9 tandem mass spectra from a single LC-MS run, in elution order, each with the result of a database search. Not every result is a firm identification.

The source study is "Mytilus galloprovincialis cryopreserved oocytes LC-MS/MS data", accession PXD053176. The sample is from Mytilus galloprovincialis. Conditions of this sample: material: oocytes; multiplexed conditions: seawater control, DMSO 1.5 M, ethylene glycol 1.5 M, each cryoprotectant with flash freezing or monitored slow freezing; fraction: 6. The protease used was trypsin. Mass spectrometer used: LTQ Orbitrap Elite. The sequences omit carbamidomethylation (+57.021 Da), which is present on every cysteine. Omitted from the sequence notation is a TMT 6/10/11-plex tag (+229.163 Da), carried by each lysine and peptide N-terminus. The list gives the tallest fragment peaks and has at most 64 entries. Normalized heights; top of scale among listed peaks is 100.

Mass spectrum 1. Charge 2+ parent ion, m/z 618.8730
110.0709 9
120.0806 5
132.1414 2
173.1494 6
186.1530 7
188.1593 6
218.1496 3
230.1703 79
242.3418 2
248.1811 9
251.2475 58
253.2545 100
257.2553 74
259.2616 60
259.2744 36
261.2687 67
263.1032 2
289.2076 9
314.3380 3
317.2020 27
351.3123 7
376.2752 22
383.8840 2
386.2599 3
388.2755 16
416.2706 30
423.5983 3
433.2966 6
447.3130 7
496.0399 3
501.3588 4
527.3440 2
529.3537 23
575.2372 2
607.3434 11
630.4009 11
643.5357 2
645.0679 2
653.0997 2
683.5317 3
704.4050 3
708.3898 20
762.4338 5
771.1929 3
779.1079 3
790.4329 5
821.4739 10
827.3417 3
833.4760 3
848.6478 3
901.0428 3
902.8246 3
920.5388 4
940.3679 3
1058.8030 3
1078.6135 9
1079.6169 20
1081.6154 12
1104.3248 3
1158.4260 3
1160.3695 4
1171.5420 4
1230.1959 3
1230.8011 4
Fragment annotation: y1 (376.28), y2 (447.31), y3 (607.34), y4 (708.39), y5 (821.47), y6 (920.54), b1 (317.20), b2 (416.27), b3 (529.35), b4 (630.40), b5 (790.43), a1 (289.21), a2 (388.28), a3 (501.36), a5 (762.43), cleaved tag (230.17)
Best match: SVITCAK
Confidence: 0.99
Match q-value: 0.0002 | Residues whose order the peaks leave open: none

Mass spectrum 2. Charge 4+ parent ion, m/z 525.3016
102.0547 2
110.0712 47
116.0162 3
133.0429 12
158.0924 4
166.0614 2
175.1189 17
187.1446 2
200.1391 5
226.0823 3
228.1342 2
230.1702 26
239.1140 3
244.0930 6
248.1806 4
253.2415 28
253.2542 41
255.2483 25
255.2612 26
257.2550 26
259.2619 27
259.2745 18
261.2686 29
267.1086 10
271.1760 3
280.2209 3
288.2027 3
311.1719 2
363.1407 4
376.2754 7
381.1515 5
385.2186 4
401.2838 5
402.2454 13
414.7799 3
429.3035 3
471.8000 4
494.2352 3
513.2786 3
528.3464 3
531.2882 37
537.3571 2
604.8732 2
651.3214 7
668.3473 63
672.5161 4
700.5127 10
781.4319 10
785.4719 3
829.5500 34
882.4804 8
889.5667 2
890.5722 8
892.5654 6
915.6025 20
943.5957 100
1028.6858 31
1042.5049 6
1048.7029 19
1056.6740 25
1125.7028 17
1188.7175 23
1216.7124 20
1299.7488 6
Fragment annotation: y1 (175.12), y2 (288.20), y3 (402.25), y4 (531.29), y5 (668.35), y6 (781.43), y7 (882.48), y8 (1042.50), b2 (700.51), b3 (829.55), b4 (943.60), b5 (1056.67), b6 (1216.71), y1-NH3 (158.09), y2-NH3 (271.18), y3-NH3 (385.22), y4-H2O (513.28), y5-NH3 (651.32), b7-H2O (1299.75), a2 (672.52), a4 (915.60), a5 (1028.69), a6 (1188.72), NL-CO internal (200.14), EN-H2O internal (226.08), NL internal (228.13), HE-CO internal (239.11), EN internal (244.09), HE internal (267.11), HEN-H2O internal (363.14), HEN internal (381.15), IHEN internal (494.24), imm. E (102.05), imm. H (110.07), imm. C(cam) (133.04), cleaved tag (230.17)
Best match: KLENLCTIHENIR
Confidence: 0.99
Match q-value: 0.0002 | Residues whose order the peaks leave open: K1-L2

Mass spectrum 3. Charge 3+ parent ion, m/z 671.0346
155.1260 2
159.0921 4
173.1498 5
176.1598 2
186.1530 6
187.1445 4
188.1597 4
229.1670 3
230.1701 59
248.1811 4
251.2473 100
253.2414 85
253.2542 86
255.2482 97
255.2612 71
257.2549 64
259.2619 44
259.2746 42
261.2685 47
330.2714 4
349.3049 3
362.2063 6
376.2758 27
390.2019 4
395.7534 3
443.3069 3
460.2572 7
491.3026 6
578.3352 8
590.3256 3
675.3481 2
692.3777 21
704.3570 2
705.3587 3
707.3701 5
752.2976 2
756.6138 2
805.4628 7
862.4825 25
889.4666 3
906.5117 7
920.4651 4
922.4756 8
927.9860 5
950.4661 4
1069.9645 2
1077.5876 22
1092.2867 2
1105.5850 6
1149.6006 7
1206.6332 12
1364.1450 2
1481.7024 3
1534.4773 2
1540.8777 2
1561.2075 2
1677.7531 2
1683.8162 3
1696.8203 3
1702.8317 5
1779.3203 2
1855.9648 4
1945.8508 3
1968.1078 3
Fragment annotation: y1 (376.28), y2 (491.30), y3 (578.34), y4 (692.38), y5 (805.46), y6 (906.51), y8 (1149.60), b1 (390.20), b3 (862.48), b4^2 (460.26), b5 (1105.59), b6 (1206.63), y4-NH3 (675.35), a1 (362.21), a5 (1077.59), imm. W (159.09), cleaved tag (230.17)
Best match: CKDGWTLNSDK
Confidence: 0.99
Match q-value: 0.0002 | Residues whose order the peaks leave open: K2-D3

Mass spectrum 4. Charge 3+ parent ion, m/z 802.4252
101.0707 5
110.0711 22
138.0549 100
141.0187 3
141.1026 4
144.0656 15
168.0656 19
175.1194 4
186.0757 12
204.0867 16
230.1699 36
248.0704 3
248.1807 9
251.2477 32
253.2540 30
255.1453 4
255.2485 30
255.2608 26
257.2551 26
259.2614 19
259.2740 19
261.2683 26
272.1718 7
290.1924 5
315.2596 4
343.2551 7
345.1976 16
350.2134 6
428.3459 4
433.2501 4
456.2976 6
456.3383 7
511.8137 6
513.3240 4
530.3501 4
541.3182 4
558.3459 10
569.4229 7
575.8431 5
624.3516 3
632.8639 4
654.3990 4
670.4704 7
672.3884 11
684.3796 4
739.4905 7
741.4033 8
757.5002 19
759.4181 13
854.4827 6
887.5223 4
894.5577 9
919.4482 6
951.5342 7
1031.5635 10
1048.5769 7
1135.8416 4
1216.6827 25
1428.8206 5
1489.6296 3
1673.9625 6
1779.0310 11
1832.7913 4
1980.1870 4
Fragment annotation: y1 (175.12), y6 (684.38), y7 (741.40), y8 (854.48), y9 (951.53), y10 (1048.58), y12 (1216.68), b3 (558.35), b4 (672.39), b5 (759.42), b6 (919.45), y10-NH3 (1031.56), b3-NH3 (541.32), a3 (530.35), imm. Q (101.07), cleaved tag (230.17)
Best match: TNINSCQAAPAPPLGPNLGQR
Confidence: 0.99
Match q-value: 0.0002 | Residues whose order the peaks leave open: T1-I3, Q7-A9, P10-A11, P16-Q20

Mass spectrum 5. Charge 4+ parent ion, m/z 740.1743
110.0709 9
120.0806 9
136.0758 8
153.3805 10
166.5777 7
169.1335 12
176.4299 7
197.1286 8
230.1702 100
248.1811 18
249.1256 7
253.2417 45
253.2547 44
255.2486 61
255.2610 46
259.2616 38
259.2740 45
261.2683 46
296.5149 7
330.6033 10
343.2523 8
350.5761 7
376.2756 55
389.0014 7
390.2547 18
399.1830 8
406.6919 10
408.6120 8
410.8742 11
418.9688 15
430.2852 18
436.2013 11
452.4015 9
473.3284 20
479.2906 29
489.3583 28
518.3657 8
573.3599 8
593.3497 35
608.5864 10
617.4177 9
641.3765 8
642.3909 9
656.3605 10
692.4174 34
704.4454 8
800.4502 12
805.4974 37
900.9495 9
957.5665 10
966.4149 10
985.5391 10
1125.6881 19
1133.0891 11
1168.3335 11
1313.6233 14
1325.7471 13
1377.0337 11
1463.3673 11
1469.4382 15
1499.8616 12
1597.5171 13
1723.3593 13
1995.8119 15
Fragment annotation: y1 (376.28), y2 (489.36), y3 (617.42), y4 (704.45), b1 (343.25), b2 (430.29), b3 (593.35), b4 (692.42), b5 (805.50), imm. Y (136.08), cleaved tag (230.17)
Best match: ISYVLATDENTKPVYTSQIK
Confidence: 0.90
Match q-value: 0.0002 | Residues whose order the peaks leave open: A6-T16

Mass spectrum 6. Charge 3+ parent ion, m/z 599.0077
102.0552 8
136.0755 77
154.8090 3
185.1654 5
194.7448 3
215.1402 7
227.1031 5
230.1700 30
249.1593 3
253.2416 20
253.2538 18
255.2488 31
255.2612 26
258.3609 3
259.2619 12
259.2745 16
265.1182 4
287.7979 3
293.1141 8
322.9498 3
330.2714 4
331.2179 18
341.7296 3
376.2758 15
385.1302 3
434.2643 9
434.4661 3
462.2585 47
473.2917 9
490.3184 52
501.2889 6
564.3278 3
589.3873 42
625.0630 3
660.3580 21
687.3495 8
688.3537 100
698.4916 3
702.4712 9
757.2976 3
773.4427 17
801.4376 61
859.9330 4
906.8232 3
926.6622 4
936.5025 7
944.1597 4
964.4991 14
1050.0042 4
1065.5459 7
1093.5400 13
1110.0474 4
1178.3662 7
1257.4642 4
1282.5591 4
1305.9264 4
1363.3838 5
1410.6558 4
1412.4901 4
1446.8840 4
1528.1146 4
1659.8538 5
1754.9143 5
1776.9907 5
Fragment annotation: y1 (376.28), y2 (490.32), y3 (589.39), y4 (702.47), b1 (331.22), b2 (462.26), b4 (688.35), b5 (801.44), b6 (964.50), b7 (1093.54), y2-NH3 (473.29), a2 (434.26), a4 (660.36), a5 (773.44), a6 (936.50), a7 (1065.55), PE internal (227.10), YE-CO internal (265.12), YE internal (293.11), imm. E (102.06), imm. Y (136.08), cleaved tag (230.17)
Best match: TMPELYEIVNK
Confidence: 0.80
Alternatives: TMPELYELVNK (prob. 0.20)
I/L variants: identical fragment masses.

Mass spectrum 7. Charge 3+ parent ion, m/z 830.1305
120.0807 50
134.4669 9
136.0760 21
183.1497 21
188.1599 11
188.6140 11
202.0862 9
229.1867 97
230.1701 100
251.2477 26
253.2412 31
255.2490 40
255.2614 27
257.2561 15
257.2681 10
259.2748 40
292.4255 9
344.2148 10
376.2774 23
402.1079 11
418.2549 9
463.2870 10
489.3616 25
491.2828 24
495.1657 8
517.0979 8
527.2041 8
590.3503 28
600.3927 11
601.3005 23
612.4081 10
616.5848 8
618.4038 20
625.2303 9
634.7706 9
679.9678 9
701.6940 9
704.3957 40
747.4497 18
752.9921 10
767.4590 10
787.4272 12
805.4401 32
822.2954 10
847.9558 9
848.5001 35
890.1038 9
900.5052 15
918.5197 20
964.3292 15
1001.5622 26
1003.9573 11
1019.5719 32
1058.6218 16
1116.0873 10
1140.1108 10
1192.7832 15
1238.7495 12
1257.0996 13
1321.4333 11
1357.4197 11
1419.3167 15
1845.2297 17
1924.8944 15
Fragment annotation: y1 (376.28), y2 (489.36), y3 (618.40), y4 (747.45), y5 (848.50), y7 (1058.62), b1 (344.21), b2 (491.28), b3 (590.35), b4 (704.40), b5 (805.44), b6 (918.52), b7 (1019.57), y3-H2O (600.39), b5-H2O (787.43), b6-H2O (900.51), b7-H2O (1001.56), a2 (463.29), imm. F (120.08), imm. Y (136.08), cleaved tag (230.17)
Best match: NFVNTLTFYTPITEELK
Confidence: 0.99
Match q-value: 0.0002 | Residues whose order the peaks leave open: F8-T10, P11-I12

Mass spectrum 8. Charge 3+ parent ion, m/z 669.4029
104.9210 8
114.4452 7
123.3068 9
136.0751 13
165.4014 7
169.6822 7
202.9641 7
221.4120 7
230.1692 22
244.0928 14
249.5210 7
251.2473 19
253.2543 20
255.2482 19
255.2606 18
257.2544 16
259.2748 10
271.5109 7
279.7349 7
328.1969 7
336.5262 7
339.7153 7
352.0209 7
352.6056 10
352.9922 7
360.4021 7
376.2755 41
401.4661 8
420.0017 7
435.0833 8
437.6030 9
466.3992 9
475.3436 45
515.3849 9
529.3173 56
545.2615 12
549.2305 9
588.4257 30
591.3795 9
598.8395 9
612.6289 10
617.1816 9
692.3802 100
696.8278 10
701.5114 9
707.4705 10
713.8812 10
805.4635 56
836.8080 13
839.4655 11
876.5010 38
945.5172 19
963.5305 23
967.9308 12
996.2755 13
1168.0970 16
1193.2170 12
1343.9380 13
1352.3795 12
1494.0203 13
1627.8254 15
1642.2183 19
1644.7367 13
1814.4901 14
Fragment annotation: y1 (376.28), y2 (475.34), y3 (588.43), y4 (701.51), b3 (529.32), b4 (692.38), b5 (805.46), b6 (876.50), b7 (963.53), b7-H2O (945.52), DQ internal (244.09), imm. Y (136.08), cleaved tag (230.17)
Best match: GLEYLASVDQLLVK
Confidence: 0.99
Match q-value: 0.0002 | Residues whose order the peaks leave open: G1-E3, V8-Q10

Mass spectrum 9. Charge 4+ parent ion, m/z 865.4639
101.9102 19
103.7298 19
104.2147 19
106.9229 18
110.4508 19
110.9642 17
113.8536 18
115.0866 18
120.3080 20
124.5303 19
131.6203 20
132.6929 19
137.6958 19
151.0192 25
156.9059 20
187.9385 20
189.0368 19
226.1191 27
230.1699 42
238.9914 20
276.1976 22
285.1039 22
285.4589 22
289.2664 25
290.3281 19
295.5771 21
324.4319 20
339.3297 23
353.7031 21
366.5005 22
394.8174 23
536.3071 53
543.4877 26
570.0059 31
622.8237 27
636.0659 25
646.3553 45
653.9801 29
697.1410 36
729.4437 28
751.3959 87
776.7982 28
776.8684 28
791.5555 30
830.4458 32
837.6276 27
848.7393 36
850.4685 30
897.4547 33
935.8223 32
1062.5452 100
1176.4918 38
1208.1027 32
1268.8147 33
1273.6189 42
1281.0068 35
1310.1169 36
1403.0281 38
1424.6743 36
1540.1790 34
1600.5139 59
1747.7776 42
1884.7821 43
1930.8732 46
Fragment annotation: y2 (536.31), y4 (751.40), y5 (850.47), b4 (646.36), b8 (1062.55), cleaved tag (230.17)
Best match: ITSDITSDPNAGPQLVIWGTDVVVSQCK
Confidence: 0.60